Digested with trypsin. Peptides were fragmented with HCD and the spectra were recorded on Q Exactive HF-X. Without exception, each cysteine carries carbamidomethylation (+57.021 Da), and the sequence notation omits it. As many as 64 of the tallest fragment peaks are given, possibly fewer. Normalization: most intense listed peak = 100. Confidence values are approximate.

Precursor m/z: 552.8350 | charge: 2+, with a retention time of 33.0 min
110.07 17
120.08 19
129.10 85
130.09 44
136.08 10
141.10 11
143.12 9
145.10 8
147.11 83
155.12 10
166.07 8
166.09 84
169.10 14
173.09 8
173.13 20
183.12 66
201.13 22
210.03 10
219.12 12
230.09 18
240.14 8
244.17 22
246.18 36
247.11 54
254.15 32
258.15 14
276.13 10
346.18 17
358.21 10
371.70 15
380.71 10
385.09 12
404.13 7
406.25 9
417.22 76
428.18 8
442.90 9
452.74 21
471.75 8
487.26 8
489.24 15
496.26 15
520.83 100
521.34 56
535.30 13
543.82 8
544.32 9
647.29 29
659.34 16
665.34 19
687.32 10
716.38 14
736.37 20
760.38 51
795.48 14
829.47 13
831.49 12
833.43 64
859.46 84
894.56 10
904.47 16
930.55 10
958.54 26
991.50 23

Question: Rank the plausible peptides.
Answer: RILM(ox)ETVVK
Estimated confidence: 95%

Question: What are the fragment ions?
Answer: 129.10 -> y1-H2O | 130.09 -> y1-NH3 | 147.11 -> y1 | 246.18 -> y2 | 371.70 -> b6-H2O(2+) | 380.71 -> b6(2+) | 520.83 -> prec-CH4SO(2+) | 543.82 -> prec-H2O(2+) | 544.32 -> prec-NH3(2+) | 659.34 -> b5 | 795.48 -> b7-CH4SO | 831.49 -> a7 | 859.46 -> b7 | 930.55 -> y8-H2O | 958.54 -> b8
Likely interfering peptide: VM(ox)VICENPK (2+), giving 244.17 -> y2 | 247.11 -> b2 | 346.18 -> b3 | 358.21 -> y3 | 487.26 -> y4 | 647.29 -> y5